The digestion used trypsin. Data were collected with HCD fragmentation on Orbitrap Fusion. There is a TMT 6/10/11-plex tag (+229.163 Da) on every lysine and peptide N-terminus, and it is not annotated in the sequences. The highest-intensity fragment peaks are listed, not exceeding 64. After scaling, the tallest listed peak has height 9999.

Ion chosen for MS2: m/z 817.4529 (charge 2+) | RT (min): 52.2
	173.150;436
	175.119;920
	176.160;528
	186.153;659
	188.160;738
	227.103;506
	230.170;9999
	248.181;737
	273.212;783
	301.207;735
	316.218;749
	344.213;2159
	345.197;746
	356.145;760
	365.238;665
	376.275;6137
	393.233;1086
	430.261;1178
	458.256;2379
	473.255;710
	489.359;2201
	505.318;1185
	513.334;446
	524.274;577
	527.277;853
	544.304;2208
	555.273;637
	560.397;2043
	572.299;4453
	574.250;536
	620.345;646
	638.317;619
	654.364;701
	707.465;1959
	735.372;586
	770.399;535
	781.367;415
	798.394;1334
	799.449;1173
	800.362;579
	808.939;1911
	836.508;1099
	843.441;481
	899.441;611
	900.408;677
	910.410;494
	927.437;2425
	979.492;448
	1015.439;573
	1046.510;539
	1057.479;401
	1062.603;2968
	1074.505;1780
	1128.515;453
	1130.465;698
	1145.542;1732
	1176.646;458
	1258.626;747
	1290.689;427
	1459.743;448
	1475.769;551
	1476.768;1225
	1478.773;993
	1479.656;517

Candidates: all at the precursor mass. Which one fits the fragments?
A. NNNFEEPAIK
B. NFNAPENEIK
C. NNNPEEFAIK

Selected: C, NNNPEEFAIK.

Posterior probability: 99%
Peak assignments:
- int PE, 227.103
- intact tag, 230.170
- a1, 316.218
- b1, 344.213
- int PEE, 356.145
- y1, 376.275
- a2, 430.261
- b2, 458.256
- y2, 489.359
- a3, 544.304
- b3-NH3, 555.273
- y3, 560.397
- b3, 572.299
- int PEEFA, 574.250
- y4, 707.465
- a5, 770.399
- b5-NH3, 781.367
- b5, 798.394
- prec-NH3(2+), 808.939
- y5, 836.508
- a6, 899.441
- b6-NH3, 910.410
- b6, 927.437
- a7, 1046.510
- b7-NH3, 1057.479
- y7, 1062.603
- b7, 1074.505
- b8-NH3, 1128.515
- b8, 1145.542
- y8, 1176.646
- b9, 1258.626
- y9, 1290.689